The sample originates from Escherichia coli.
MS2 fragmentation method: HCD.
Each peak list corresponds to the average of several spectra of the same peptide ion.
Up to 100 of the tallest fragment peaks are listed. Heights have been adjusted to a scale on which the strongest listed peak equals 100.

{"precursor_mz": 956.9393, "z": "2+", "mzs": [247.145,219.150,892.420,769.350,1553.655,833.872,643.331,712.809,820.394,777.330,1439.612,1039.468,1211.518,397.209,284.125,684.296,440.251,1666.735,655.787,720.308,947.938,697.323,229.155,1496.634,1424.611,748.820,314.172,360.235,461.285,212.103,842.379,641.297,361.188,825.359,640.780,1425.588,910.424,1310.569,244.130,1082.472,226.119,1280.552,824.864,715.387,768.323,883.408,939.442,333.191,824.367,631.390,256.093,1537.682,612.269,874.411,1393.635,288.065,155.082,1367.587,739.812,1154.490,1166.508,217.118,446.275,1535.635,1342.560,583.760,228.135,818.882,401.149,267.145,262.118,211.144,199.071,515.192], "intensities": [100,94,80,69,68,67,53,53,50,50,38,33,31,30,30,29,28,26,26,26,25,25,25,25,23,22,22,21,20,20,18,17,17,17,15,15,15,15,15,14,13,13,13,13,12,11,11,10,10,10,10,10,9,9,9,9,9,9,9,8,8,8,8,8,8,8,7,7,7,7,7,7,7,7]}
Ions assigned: [(247.15, "b2"), (219.15, "a2"), (1553.66, "b13"), (833.87, "y14 2+"), (777.33, "y13 2+"), (1439.61, "y11"), (1039.47, "y7"), (1211.52, "y9"), (1666.74, "y14"), (720.31, "y11 2+"), (947.94, "parent-H2O 2+"), (1496.63, "y12"), (748.82, "y12 2+"), (461.29, "y4"), (212.10, "internal GGP"), (825.36, "y14-NH3 2+"), (824.86, "y14-H2O 2+"), (768.32, "y13-H2O 2+"), (883.41, "y15 2+"), (631.39, "y6"), (874.41, "b9"), (155.08, "internal GP"), (739.81, "y12-H2O 2+"), (1154.49, "y8"), (1535.64, "b13-H2O"), (1342.56, "y10"), (228.14, "internal IGG"), (401.15, "internal PMGD")]
Possible identities:
1. FVIGGPMGDC[Glutathione]GLTGRK	0.99
Calculated monoisotopic mass: 1911.8641 Da
Share of listed intensity explained: 46%
Bond coverage: 12 of 15
Species: Escherichia coli
Order not fixed by the main ion series: G11-L12, G14-K16